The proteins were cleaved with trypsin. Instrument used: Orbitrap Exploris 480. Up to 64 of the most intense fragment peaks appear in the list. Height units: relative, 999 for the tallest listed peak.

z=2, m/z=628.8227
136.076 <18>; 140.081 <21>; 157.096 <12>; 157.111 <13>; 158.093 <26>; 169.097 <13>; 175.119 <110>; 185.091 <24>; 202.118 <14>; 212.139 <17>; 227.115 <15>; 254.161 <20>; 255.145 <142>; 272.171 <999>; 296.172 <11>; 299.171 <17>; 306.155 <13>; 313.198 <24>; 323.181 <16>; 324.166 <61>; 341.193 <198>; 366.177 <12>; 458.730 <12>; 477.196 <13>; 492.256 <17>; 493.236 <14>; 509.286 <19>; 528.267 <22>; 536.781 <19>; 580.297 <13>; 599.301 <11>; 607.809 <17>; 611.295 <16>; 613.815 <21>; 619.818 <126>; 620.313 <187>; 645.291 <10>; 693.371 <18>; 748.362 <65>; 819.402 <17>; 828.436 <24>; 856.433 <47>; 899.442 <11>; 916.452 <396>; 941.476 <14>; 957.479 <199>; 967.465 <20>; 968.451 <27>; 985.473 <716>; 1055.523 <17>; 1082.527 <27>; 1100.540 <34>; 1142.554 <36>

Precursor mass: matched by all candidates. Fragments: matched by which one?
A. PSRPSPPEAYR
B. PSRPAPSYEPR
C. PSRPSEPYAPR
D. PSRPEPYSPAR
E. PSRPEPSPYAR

Answer: B, PSRPAPSYEPR. Matches (b and y ions) = 9 for A, 17 for B, 12 for C, 9 for D and 9 for E.

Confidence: 0.99
Fragment matches: 136.076 -> immonium Y | 157.096 -> a2 | 158.093 -> y1-NH3 | 169.097 -> int. PA | 175.119 -> y1 | 185.091 -> b2 | 254.161 -> y2-H2O | 255.145 -> b5(2+) | 272.171 -> y2 | 313.198 -> a3 | 323.181 -> b3-H2O | 324.166 -> b3-NH3 | 341.193 -> b3 | 458.730 -> y8(2+) | 477.196 -> int. PSYE | 492.256 -> b5-NH3 | 493.236 -> b9(2+) | 509.286 -> b5 | 528.267 -> y9-NH3(2+) | 536.781 -> y9(2+) | 580.297 -> y10(2+) | 619.818 -> p-H2O(2+) | 620.313 -> p-NH3(2+) | 645.291 -> int. PAPSYE | 693.371 -> b7 | 748.362 -> y6 | 819.402 -> y7 | 828.436 -> a8 | 856.433 -> b8 | 916.452 -> y8 | 957.479 -> a9 | 967.465 -> b9-H2O | 968.451 -> b9-NH3 | 985.473 -> b9 | 1055.523 -> y9-NH3 | 1082.527 -> b10 | 1142.554 -> y10-NH3